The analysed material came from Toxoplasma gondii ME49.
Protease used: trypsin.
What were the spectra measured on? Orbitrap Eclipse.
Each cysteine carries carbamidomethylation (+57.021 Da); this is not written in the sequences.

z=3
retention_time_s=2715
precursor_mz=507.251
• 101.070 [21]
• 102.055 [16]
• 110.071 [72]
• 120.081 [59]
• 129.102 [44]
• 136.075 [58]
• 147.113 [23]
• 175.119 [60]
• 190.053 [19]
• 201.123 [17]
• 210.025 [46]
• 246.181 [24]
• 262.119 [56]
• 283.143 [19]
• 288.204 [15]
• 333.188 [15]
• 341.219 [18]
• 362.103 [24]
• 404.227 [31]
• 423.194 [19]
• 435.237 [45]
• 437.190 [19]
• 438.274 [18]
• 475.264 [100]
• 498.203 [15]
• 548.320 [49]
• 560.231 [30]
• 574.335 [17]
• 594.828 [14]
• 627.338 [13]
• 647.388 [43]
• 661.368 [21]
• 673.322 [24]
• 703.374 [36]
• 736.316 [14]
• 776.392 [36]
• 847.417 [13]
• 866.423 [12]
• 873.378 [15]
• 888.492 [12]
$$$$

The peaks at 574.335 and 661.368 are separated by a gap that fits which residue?
Gap 87.033: serine (S), residue mass 87.032.

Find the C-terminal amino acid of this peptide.
R (arginine).

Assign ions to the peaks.
175.119 (y1); 333.188 (y3); 404.227 (y4); 475.264 (y5); 574.335 (y6); 661.368 (y7); 776.392 (y8); 847.417 (y9); 560.231 (b5); 673.322 (b6); 101.070 (Q immonium)

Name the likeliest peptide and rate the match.
TQDTNLADSVAAASR, 0.99

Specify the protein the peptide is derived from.
Uncharacterized protein (TGME49_258970, S8F418), residues 1958 to 1972.